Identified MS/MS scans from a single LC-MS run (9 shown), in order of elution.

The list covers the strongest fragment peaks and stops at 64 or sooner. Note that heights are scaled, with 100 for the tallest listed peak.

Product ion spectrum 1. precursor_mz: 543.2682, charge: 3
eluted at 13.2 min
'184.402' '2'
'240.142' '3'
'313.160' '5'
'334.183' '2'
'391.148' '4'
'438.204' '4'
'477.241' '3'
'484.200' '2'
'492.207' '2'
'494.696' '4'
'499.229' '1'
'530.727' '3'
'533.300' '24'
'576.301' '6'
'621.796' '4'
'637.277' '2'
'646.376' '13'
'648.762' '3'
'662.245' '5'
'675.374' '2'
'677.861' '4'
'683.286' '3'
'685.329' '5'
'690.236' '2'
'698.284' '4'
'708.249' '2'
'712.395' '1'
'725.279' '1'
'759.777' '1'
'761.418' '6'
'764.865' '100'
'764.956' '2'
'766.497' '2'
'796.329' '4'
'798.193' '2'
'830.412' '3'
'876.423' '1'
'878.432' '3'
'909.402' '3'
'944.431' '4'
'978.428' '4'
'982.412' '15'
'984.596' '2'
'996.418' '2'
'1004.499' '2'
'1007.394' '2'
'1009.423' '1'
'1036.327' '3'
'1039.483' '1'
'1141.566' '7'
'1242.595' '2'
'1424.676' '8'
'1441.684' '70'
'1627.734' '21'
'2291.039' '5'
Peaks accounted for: 533.300 -> y5 | 646.376 -> y6 +I | 761.418 -> y7 +D | 876.423 -> y8 +D | 1004.499 -> y9 +Q | 1141.566 -> y10 +H | 1242.595 -> y11 +T | 621.796 -> y11(2+) | 1441.684 -> y13 +AQ | 764.865 -> y14(2+) +S | 982.412 -> b9 | 1424.676 -> y13-17 | 438.204 -> int(AQTH)
Shortlist:
1) VSAQTHQDDISLGTR | 0.99
Theoretical neutral mass: 1626.7962 Da | Intensity explained: 65% | From protein: Uncharacterized protein (PDIGIT_LOCUS7775, A0A9W4UG40)

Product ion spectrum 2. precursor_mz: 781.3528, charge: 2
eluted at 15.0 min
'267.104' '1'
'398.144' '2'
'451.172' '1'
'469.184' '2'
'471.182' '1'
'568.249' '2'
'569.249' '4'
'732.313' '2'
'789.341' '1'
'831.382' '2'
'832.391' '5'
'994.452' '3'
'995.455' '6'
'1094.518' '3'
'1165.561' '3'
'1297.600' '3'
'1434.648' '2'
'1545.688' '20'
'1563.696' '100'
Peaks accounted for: 831.382 -> y7 | 994.452 -> y8 +Y | 267.104 -> b2 +EH | 398.144 -> b3 +M | 469.184 -> b4 +A | 568.249 -> b5 +V | 451.172 -> b4-18
Shortlist:
1) EHMAVYGEDNQLR | 0.90
Theoretical neutral mass: 1560.6991 Da | Intensity explained: 8% | From protein: Glutamine synthetase (PDIGIT_LOCUS3313, A0A9W4XJ08)

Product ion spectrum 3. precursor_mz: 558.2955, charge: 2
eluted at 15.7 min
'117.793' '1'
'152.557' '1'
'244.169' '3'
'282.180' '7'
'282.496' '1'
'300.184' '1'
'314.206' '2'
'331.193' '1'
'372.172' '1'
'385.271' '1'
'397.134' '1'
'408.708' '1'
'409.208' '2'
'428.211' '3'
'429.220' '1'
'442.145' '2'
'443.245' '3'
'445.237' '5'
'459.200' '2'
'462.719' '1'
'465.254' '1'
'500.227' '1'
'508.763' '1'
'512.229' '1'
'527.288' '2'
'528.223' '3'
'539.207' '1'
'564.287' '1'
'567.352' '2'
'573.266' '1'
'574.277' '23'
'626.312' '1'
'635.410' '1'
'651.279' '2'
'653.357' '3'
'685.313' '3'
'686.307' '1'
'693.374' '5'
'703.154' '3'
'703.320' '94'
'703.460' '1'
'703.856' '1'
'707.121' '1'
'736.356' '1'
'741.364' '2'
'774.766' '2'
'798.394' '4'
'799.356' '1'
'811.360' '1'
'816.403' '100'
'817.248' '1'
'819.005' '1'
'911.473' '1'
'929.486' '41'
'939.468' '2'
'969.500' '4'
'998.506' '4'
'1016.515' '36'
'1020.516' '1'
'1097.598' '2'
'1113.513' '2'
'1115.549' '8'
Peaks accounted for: 244.169 -> y2 +PK | 445.237 -> y4 +SN | 574.277 -> y5 +E | 703.320 -> y6 +E | 816.403 -> y7 +I | 408.708 -> y7(2+) | 929.486 -> y8 +I | 465.254 -> y8(2+) | 1016.515 -> y9 +S | 508.763 -> y9(2+) | 300.184 -> b3 +VSI | 428.211 -> y4-17 | 685.313 -> y6-18 | 798.394 -> y7-18 | 911.473 -> y8-18 | 998.506 -> y9-18 | 282.180 -> b3-18 | 653.357 -> b6-18 | 314.206 -> int(SII) | 372.172 -> int(IEE) | 443.245 -> int(SIIE)
Shortlist:
1) VSIIEESNPK | 0.99
Theoretical neutral mass: 1114.5870 Da | Intensity explained: 82% | From protein: Alpha-1,4 glucan phosphorylase (PDIGIT_LOCUS213, A0A9W4XCY4)

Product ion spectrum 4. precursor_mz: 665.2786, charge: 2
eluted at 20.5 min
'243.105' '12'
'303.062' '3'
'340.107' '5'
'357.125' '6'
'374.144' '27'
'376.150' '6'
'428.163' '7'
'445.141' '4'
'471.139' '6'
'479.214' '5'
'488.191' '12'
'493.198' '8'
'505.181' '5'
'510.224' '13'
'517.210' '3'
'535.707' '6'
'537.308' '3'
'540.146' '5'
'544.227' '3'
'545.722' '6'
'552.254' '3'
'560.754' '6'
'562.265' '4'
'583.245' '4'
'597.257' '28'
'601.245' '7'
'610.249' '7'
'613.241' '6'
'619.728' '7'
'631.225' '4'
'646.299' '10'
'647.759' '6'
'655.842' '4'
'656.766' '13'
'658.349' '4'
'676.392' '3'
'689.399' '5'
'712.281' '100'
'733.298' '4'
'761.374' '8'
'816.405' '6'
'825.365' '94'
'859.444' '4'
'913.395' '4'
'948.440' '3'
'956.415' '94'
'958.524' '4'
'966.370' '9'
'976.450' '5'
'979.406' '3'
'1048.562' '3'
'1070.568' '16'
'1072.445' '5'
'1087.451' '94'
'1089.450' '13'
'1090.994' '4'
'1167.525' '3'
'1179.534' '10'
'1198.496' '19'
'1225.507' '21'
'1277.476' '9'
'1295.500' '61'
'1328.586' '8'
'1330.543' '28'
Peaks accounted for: 510.224 -> y4 | 597.257 -> y5 +S | 712.281 -> y6 +D | 825.365 -> y7 +L | 956.415 -> y8 +M | 1087.451 -> y9 +M | 544.227 -> y9(2+) | 243.105 -> b2 +NQ | 374.144 -> b3 +M | 505.181 -> b4 +M | 733.298 -> b6 +LD | 493.198 -> y4-17 | 535.707 -> y9-17(2+) | 1198.496 -> y10-17 | 357.125 -> b3-17 | 601.245 -> b5-17 | 966.370 -> b8-17 | 656.766 -> p-17(2+)
Shortlist:
1) NQMMLDSYGDR | 0.99
Theoretical neutral mass: 1328.5489 Da | Intensity explained: 60% | From protein: Uncharacterized protein (PDIGIT_LOCUS10396, A0A9W4ULX9)

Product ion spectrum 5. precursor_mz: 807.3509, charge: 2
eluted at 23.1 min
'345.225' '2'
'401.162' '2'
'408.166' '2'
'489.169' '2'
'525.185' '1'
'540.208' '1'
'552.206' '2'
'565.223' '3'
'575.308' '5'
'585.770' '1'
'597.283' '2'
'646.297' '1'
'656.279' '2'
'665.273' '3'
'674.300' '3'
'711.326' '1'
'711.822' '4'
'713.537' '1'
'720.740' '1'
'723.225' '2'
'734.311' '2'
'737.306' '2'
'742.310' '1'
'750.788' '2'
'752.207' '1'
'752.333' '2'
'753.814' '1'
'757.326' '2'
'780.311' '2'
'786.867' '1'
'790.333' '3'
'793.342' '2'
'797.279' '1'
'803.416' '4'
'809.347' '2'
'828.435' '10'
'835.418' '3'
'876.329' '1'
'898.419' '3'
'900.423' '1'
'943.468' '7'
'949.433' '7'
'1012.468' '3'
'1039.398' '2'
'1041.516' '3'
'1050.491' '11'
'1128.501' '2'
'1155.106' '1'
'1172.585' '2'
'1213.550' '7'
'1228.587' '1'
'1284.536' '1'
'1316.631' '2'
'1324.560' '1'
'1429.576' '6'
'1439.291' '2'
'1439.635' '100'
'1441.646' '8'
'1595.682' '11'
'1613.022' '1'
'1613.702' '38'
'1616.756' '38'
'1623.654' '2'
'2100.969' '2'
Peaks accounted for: 345.225 -> y3 +LGR | 575.308 -> y5 +TE | 949.433 -> y8 +DMQ | 1050.491 -> y9 +T | 1213.550 -> y10 +Y | 1439.635 -> y12 +PE | 401.162 -> b4 | 665.273 -> b6 +YT | 780.311 -> b7 +D | 1039.398 -> b9 +MQ | 1324.560 -> y11-18 | 711.326 -> y12-18(2+) | 711.822 -> y12-17(2+) | 1613.702 -> p
Shortlist:
1) SSPEYTDMQTELGR | 0.99
Theoretical neutral mass: 1612.7039 Da | Intensity explained: 53% | From protein: ABC transporter domain-containing protein (PDIGIT_LOCUS9328, A0A9W4UJW4)

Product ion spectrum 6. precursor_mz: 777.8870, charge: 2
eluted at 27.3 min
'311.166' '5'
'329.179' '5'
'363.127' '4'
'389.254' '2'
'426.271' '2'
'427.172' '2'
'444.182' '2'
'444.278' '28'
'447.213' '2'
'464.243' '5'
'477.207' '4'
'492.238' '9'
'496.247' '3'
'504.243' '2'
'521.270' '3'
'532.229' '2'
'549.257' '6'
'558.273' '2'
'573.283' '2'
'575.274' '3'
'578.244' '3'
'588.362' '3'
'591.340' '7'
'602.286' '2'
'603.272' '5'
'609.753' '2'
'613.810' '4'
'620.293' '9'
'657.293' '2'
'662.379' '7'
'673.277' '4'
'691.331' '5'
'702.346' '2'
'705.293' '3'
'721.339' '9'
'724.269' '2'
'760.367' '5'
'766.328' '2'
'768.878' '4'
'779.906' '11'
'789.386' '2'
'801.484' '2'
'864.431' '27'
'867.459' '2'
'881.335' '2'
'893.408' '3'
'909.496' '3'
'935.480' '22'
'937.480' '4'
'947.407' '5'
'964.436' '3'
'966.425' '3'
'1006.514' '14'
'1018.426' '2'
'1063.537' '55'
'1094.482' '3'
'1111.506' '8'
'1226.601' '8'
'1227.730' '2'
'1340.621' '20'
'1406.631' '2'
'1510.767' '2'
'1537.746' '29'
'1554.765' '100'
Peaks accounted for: 444.278 -> y4 | 591.340 -> y5 +F | 662.379 -> y6 +A | 864.431 -> y8 +SD | 935.480 -> y9 +A | 1006.514 -> y10 +A | 1063.537 -> y11 +G | 1226.601 -> y12 +Y | 613.810 -> y12(2+) | 1340.621 -> y13 +N | 721.339 -> y14(2+) +T | 329.179 -> b3 +LTN | 492.238 -> b4 +Y | 549.257 -> b5 +G | 620.293 -> b6 +A | 691.331 -> b7 +A | 893.408 -> b9 +SD | 964.436 -> b10 +A | 1111.506 -> b11 +F | 426.271 -> y4-18 | 311.166 -> b3-18 | 532.229 -> b5-17 | 602.286 -> b6-18 | 603.272 -> b6-17 | 760.367 -> b8-18 | 947.407 -> b10-17 | 1094.482 -> b11-17 | 464.243 -> a4 | 521.270 -> a5 | 768.878 -> p-18(2+) | 1554.765 -> p
Shortlist:
1) LTNYGAASDAFPISK | 0.99
Theoretical neutral mass: 1553.7726 Da | Intensity explained: 77% | From protein: THIF-type NAD/FAD binding fold domain-containing protein (PDIGIT_LOCUS7589, A0A9W4UHQ6)

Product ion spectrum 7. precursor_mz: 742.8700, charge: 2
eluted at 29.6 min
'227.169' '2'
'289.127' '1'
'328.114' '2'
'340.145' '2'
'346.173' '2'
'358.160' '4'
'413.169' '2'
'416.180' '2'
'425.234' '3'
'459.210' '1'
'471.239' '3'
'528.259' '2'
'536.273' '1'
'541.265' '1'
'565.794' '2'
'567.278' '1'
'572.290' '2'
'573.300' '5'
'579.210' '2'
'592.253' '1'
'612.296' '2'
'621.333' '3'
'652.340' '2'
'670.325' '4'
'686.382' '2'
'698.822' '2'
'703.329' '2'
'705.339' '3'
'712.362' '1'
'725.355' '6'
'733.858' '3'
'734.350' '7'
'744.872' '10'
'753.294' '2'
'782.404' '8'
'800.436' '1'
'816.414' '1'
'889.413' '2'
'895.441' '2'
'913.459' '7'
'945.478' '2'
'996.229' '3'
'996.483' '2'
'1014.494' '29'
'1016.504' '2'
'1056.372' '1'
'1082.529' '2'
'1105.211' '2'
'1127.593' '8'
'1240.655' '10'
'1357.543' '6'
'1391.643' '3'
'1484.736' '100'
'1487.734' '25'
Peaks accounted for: 541.265 -> y5 | 782.404 -> y7 +IQ | 913.459 -> y8 +M | 1014.494 -> y9 +T | 1127.593 -> y10 +L | 1240.655 -> y11 +L | 358.160 -> b3 +DEL | 471.239 -> b4 +L | 572.290 -> b5 +T | 703.329 -> b6 +M | 816.414 -> b7 +I | 895.441 -> y8-18 | 996.483 -> y9-18 | 340.145 -> b3-18 | 733.858 -> p-18(2+) | 734.350 -> p-17(2+) | 1484.736 -> p
Shortlist:
1) DELLTMIQHGAEK | 0.99
Theoretical neutral mass: 1483.7341 Da | Intensity explained: 63% | From protein: Uncharacterized protein (PDIGIT_LOCUS3848, A0A9W4U6S4)

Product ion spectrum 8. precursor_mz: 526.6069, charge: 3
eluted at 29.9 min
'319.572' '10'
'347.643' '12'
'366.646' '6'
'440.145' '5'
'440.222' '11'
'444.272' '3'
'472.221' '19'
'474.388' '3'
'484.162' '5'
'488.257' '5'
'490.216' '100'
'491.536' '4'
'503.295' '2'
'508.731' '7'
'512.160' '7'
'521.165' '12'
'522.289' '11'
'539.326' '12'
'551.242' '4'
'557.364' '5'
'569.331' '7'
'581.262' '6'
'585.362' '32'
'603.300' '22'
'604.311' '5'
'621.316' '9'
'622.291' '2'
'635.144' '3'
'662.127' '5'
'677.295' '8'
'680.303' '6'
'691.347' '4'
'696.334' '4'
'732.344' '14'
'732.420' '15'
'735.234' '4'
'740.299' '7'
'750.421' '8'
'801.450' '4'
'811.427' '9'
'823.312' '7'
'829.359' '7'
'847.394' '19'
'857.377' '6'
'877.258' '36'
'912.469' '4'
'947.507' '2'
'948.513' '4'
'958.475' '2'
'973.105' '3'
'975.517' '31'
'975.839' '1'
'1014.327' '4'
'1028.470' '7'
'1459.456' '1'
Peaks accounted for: 490.216 -> y4 | 603.300 -> y5 +I | 732.344 -> y6 +E | 585.362 -> b5 | 732.420 -> b6 +F | 975.517 -> b8 +NE | 488.257 -> b8(2+) | 472.221 -> y4-18 | 829.359 -> y7-17 | 958.475 -> b8-17 | 947.507 -> a8
Shortlist:
1) KTLELFNEIAEDR | 0.90
Theoretical neutral mass: 1576.8097 Da | Intensity explained: 45% | From protein: Histidine kinase/HSP90-like ATPase domain-containing protein (PDIGIT_LOCUS8746, A0A9W4XS87)

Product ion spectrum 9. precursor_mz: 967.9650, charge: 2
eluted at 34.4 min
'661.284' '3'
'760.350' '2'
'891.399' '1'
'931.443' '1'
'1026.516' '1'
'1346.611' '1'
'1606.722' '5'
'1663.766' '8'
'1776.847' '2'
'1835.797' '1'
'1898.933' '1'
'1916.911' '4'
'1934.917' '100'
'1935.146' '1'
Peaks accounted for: 661.284 -> y5 | 760.350 -> y6 +V | 891.399 -> y7 +M | 1346.611 -> y12 | 1606.722 -> y14 +PY | 1663.766 -> y15 +G | 1776.847 -> y16 +L | 931.443 -> b10 | 1026.516 -> b11-18 | 1934.917 -> p
Shortlist:
1) GTLGPYGGDLLMVDENQR | 0.90
Theoretical neutral mass: 1933.9204 Da | Intensity explained: 94% | From protein: T-complex protein 1 subunit eta (PDIGIT_LOCUS12057, A0A9W4UQ31)

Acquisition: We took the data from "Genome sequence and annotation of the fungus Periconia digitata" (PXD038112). Taxon: Periconia digitata. Conditions of this sample: strain: Y3 (CNCM I-4278); material: mycelium. Proteins were proteolysed with trypsin. For these measurements the instrument was timsTOF Pro.